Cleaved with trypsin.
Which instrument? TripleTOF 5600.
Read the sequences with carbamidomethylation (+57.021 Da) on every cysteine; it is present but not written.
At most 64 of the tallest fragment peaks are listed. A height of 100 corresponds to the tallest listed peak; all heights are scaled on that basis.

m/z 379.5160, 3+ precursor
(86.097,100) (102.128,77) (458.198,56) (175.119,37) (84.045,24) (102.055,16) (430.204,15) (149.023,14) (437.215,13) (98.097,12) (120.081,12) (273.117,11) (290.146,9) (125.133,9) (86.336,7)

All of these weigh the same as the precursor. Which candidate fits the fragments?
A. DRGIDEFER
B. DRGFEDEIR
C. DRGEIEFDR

DRGEIEFDR, listed as C. Count of matched b and y ions: 1 for A, 1 for B and 4 for C.

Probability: 99%
Annotation:
y1: 175.119
y2: 290.146
y3: 437.215
b4: 458.198
y2-NH3: 273.117
a4: 430.204
imm E-H2O: 84.045
imm L/I: 86.097
imm E: 102.055
imm F: 120.081